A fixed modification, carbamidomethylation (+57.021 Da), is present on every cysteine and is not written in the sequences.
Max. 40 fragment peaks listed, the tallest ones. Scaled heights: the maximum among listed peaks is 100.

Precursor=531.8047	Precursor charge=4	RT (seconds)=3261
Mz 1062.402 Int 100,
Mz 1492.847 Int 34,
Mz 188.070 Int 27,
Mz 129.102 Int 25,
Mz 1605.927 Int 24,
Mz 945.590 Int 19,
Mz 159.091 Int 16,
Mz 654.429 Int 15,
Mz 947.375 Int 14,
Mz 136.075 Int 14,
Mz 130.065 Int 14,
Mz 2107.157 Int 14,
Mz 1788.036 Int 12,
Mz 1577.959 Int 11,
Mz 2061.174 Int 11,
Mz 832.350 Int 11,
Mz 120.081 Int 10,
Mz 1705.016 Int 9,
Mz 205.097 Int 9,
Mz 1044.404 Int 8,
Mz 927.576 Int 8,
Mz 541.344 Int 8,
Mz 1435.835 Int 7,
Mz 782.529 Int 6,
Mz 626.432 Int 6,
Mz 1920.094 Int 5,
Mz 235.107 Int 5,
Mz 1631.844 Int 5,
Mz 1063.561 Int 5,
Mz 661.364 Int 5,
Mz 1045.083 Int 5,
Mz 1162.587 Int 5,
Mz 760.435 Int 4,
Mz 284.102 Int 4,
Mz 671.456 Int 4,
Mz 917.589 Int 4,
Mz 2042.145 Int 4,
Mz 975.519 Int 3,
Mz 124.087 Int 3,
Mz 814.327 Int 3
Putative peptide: RGILTLKYPIEHGIITNW (90%)
PTMs: none
Molecular formula: C100H158N26O25
Calculated mass: 2123.1891 Da
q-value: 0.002
Observed mass: 2123.190 Da
Marked peaks: b_8 945.590; W immonium 159.091; b_6 654.429; Y immonium 136.075; b_16-H2O 1788.036; b_15 1705.016; y_1 205.097; b_8-H2O 927.576; b_5 541.344; b_7 782.529; a_6 626.432; b_17 1920.094; y_10-NH3 1162.587; a_8 917.589

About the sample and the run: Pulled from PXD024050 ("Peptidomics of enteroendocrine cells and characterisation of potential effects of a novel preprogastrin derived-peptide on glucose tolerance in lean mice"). Taxon: Mus musculus. The peptides were analyzed without enzymatic digestion. Data acquired on Q Exactive.